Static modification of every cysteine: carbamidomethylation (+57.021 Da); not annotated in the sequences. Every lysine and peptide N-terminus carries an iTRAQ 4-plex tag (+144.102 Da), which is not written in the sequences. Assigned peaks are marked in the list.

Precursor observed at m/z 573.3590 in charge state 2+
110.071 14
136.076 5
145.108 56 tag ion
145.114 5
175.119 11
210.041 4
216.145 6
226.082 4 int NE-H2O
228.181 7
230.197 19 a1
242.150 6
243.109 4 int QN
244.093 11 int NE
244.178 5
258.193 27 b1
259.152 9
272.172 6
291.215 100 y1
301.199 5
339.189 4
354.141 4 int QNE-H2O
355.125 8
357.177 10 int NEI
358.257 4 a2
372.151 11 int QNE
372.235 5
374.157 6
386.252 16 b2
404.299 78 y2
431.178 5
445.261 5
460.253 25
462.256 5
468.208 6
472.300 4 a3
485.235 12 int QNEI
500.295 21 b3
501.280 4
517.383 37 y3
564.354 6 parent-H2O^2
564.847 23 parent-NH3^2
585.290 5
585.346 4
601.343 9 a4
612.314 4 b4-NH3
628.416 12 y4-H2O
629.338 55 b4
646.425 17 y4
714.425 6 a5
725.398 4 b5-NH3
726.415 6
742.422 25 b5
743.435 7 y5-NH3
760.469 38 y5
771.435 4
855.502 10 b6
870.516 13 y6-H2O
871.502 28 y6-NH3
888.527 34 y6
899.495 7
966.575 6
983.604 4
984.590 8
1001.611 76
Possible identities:
1) LQNEILK 99%
PTMs: only the fixed ones; Elemental formula: C46[13C]6H92N12[15N]2O14; Error: -2.2 ppm; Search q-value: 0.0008; Source protein: Cytoskeleton-associated protein 4 (Ckap4, Q8BMK4); Taxon: Mus musculus; Observed mass: 1144.703 Da

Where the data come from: Sampled organism(s): Mus musculus. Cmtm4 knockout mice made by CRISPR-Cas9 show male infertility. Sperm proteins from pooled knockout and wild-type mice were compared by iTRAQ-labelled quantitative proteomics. Experimental condition: material: sperm; itraq mix: Cmtm4 knockout and wild type. Protein cleavage by trypsin. Analysis was carried out on Q Exactive.